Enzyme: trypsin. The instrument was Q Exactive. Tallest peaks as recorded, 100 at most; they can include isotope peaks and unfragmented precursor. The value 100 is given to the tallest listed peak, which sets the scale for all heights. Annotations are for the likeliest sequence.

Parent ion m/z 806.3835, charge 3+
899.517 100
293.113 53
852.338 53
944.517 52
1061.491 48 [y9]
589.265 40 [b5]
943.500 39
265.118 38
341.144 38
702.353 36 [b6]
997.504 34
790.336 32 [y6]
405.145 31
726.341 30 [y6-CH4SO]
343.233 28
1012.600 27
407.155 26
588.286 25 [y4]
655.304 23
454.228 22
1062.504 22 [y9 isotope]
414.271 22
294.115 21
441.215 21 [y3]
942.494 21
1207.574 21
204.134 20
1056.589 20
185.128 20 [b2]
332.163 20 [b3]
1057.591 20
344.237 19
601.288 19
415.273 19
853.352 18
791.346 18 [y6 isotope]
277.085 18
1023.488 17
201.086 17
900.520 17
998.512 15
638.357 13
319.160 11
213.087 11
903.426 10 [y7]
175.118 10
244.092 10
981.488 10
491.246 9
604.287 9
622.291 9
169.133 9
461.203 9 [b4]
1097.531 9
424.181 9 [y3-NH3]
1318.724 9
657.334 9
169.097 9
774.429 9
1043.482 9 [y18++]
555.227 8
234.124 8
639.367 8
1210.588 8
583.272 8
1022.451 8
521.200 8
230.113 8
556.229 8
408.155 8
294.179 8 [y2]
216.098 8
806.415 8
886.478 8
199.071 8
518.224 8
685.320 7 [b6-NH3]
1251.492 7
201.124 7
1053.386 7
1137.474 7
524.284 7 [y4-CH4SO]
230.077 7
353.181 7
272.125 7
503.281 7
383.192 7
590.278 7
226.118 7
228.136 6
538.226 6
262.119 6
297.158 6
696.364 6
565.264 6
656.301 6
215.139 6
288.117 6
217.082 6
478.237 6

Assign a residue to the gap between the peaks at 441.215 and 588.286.
The match is phenylalanine (F): gap 147.071, residue mass 147.068.

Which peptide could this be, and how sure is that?
#1 ALM(ox)EQIPDQTNVGTISDFM(ox)FK, probability 0.99
Further peaks fit a co-eluting peptide: YENFIGGEWVAPVK, 2+, precursor 804.91. Ions: b2 293.113, y3 343.233, b3 407.155, y4 414.271, y9 942.494